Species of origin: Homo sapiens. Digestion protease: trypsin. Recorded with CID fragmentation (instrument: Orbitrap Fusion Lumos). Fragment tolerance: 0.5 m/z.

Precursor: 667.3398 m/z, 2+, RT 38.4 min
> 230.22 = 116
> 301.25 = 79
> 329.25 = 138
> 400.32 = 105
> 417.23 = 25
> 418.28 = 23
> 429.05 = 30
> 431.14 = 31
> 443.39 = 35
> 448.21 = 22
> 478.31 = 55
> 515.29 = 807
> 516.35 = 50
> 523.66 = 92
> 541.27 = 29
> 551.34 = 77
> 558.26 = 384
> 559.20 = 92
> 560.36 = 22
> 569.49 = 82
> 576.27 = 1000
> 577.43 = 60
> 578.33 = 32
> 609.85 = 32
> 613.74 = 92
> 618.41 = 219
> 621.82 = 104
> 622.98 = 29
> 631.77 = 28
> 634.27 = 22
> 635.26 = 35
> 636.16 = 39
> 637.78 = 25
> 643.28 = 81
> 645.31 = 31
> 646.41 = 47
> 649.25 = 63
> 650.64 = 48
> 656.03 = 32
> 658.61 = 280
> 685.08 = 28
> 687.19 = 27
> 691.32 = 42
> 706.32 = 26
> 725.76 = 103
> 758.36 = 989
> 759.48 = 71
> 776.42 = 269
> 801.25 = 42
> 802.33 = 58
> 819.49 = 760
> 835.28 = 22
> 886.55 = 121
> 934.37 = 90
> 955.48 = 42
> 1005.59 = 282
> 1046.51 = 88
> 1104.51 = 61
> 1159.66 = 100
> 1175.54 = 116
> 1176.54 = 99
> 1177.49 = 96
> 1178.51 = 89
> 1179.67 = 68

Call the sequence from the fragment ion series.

The precursor's neutral mass is 1332.665 Da, given m/z 667.3398 and charge 2+.

For the y series, read from the C-terminus and start from water plus a proton (19.018):
y? 448.21: +429.19 = an open gap
y? 576.27: +128.06 = Q
y? 691.32: +115.05 = D
y? 819.49: +128.17 = Q
y? 934.37: +114.88 = D
y? 1005.59: +71.22 = A
The whole peptide (MH+) lies 328.08 above the last y ion, matching V with the terminal +229.16

b series (read from the N-terminus; start 1.007, a proton):
b1 329.25: +328.24 = V with the terminal +229.16
b2 400.32: +71.07 = A
b3 515.29: +114.97 = D
b4 643.28: +127.99 = Q
b5 758.36: +115.08 = D
b6 886.55: +128.19 = Q
b7 1046.51: +159.96 = C(+57.02)
b8 1159.66: +113.15 = L/I
Taking water and the last b ion from MH+ leaves 156.00 = R

The peptide assignment is [+229.1629]-VADQDQC[+57.0215]IR, for which the calculated mass is 1332.666 Da. The mass differences alone cannot distinguish L from I.

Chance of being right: 99%
Peak labels: 448.21 (y3) | 576.27 (y4) | 691.32 (y5) | 819.49 (y6) | 934.37 (y7) | 1005.59 (y8) | 329.25 (b1) | 400.32 (b2) | 515.29 (b3) | 643.28 (b4) | 758.36 (b5) | 886.55 (b6) | 1046.51 (b7) | 1159.66 (b8) | 431.14 (y3-17) | 802.33 (y6-17) | 301.25 (a1) | 658.61 (precursor-18^2) | 516.35 (b3 iso1) | 577.43 (y4 iso1) | 759.48 (b5 iso1)